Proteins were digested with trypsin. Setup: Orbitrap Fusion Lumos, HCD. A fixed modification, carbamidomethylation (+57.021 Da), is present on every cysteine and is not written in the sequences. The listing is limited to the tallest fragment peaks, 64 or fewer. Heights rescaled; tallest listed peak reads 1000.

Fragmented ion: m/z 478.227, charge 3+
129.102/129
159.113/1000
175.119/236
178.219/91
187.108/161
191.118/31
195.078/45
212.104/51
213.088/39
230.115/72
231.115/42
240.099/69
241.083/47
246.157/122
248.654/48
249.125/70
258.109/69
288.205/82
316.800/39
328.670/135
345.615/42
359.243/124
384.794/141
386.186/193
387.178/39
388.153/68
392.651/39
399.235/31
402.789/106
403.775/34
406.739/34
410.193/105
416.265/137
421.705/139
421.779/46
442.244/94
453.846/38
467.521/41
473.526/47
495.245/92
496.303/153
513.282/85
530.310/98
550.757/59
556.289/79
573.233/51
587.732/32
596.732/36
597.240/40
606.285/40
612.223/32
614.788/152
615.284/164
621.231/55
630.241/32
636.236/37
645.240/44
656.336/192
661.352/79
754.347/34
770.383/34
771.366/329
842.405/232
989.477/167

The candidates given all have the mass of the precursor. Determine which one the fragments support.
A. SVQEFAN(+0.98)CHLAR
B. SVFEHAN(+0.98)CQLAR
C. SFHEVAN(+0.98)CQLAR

A. b and y ions matched in the spectrum: 13 for A, 4 for B and 3 for C.

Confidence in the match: high
Ions assigned: 159.113 a2+, 175.119 y1+, 187.108 b2+, 230.115 internal-QE-CO, 240.099 internal-QE-H2O, 246.157 y2+, 248.654 y4++, 258.109 internal-QE, 328.670 y5++, 359.243 y3+, 386.186 y6++, 421.705 y7++, 495.245 y8++, 496.303 y4+, 550.757 y9-H2O++, 614.788 y10-H2O++, 615.284 y10-NH3++, 656.336 y5+, 754.347 y6-NH3+, 771.366 y6+, 842.405 y7+, 989.477 y8+